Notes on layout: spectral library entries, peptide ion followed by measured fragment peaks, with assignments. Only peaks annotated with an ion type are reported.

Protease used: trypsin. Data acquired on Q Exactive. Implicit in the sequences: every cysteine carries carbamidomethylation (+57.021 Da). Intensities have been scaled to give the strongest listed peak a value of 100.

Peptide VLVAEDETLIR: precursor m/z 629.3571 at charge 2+
946.48 (100) (y8), 1045.55 (87) (y9), 185.16 (72) (a2), 213.16 (66) (b2), 175.12 (47) (y1),
875.44 (43) (y7), 746.40 (23) (y6), 143.12 (20) (int. VA-28), 631.38 (18) (y5), 171.11 (16) (int. VA),
502.33 (10) (y4), 215.14 (9) (int. TL), 312.23 (9) (b3), 201.09 (9) (int. AE), 288.20 (8) (y2),
300.15 (6) (int. VAE), 1158.63 (6) (y10), 401.29 (5) (y3), 928.48 (5) (y8-18), 1027.55 (2) (y9-18),
316.11 (2) (int. AED), 614.36 (2) (y5-17), 415.18 (1) (int. VAED), 413.24 (1) (int. LVAE)
ID confidence: 99%

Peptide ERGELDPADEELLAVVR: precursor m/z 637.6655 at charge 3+
700.32 (100) (b6), 175.12 (70) (y1), 157.13 (69) (int. LA-28), 557.38 (68) (y5), 444.29 (62) (y4),
201.12 (50) (int. LD-28), 670.46 (40) (y6), 1043.58 (35) (y9), 143.12 (34) (int. AV-28), 799.50 (30) (y7),
284.12 (28) (int. DPA), 199.18 (27) (int. LL-28), 983.44 (24) (b9), 171.11 (24) (int. AV), 928.55 (23) (y8),
185.13 (23) (int. LA), 868.41 (23) (b8), 229.12 (21) (int. LD), 1241.53 (20) (b11), 245.08 (19) (int. DE),
373.26 (16) (y3), 274.19 (16) (y2), 682.32 (15) (b6-18), 413.17 (15) (int. PADE), 227.18 (15) (int. LL),
1112.48 (12) (b10), 585.30 (10) (b5), 374.12 (10) (int. DEE), 399.19 (6) (b7(2+)), 472.21 (6) (b4),
621.27 (5) (b11(2+)), 300.15 (5) (int. GEL), 492.22 (5) (b9(2+)), 850.41 (4) (b8-18), 725.35 (3) (b13-18(2+))
ID confidence: 99%